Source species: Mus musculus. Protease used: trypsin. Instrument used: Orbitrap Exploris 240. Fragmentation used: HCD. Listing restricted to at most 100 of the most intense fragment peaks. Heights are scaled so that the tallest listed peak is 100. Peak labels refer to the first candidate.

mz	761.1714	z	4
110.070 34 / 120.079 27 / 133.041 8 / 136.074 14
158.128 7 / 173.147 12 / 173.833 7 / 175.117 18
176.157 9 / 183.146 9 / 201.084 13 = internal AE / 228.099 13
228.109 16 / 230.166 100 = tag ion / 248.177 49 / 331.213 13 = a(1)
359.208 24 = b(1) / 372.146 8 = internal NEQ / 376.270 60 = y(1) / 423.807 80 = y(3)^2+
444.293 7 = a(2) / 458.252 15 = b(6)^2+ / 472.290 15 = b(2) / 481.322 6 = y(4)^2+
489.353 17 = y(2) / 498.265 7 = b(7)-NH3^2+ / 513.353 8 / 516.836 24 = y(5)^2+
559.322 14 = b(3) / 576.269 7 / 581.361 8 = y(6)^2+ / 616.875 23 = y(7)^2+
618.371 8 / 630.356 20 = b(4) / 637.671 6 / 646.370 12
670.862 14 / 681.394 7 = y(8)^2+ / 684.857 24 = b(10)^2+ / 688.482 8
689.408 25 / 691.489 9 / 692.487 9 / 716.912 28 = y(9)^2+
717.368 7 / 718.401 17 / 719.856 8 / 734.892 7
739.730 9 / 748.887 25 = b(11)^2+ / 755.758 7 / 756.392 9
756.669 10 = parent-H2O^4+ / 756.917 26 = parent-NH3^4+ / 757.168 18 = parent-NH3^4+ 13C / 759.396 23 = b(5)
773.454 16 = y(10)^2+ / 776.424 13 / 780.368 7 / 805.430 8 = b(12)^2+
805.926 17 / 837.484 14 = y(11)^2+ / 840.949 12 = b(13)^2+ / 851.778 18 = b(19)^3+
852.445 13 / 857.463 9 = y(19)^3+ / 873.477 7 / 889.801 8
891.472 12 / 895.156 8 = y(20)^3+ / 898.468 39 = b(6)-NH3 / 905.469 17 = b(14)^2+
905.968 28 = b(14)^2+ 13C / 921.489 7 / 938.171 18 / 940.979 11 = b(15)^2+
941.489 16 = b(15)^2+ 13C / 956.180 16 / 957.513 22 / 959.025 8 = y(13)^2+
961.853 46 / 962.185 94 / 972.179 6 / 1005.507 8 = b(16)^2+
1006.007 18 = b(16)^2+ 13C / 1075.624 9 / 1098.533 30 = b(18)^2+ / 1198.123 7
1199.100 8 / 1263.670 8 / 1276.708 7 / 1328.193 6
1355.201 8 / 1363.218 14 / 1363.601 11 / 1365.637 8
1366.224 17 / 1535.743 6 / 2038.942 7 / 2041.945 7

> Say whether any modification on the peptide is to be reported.
Yes, namely a TMT 6/10/11-plex tag on the N-terminus, a TMT 6/10/11-plex tag on K19 and a TMT 6/10/11-plex tag on K21.

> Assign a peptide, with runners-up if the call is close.
1. (tmt)-ELSAERPLNEQIAEAEADK(tmt)IK(tmt) (almost certain)